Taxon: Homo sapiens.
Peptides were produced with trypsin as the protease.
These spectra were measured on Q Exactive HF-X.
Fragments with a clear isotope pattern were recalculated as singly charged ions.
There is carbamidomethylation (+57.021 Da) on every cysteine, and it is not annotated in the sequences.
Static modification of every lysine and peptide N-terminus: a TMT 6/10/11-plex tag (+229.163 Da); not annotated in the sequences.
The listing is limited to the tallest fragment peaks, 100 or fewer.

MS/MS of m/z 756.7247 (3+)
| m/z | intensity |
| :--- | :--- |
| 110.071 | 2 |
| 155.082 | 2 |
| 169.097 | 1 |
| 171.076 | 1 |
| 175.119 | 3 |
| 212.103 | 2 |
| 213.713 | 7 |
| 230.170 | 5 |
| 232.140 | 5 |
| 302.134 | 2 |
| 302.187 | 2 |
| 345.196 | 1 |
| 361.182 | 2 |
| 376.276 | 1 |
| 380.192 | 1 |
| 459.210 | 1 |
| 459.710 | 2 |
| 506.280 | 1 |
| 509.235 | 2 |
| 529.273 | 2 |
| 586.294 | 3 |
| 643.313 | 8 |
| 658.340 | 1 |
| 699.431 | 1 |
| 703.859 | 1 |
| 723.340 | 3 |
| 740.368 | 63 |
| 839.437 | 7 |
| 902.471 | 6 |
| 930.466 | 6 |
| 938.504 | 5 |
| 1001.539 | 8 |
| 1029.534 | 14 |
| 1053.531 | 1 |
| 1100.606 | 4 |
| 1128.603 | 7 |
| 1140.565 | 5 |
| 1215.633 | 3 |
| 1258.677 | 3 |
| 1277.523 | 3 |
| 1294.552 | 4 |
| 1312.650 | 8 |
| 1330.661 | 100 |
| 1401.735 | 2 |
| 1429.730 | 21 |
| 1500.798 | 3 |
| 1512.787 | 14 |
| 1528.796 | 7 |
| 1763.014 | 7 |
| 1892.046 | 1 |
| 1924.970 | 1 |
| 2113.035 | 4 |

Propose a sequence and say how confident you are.
- DRPGGSMVVSDVVPGGPAEGR	99%

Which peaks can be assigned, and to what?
{"b11": 1330.661, "y8": 740.368, "b12": 1429.730, "b8": 1029.534, "a8": 1001.539, "b11-H2O": 1312.650, "y7": 643.313, "y9": 839.437, "b9": 1128.603, "b13": 1528.796, "b7": 930.466, "a7": 902.471, "intact tag": 230.170, "y2": 232.140, "y10": 938.504, "y12": 1140.565, "a9": 1100.606, "b10": 1215.633, "y1": 175.119, "y6": 586.294, "a13": 1500.798, "y8-NH3": 723.340, "y5": 529.273, "PG internal": 155.082, "a12": 1401.735, "VSD internal": 302.134, "PGGPAE internal": 509.235, "PGG internal": 212.103, "y3": 361.182, "PGGPA internal": 380.192, "y11": 1053.531, "PA internal": 169.097, "b1": 345.196}

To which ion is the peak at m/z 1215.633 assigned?
m/z 1215.633, ion b10, the first 10 residues (DRPGGSMVVS), charge 1+.

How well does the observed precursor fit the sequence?
Expected m/z 756.7250; deviation -0.4 ppm.

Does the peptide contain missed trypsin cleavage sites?
No missed sites.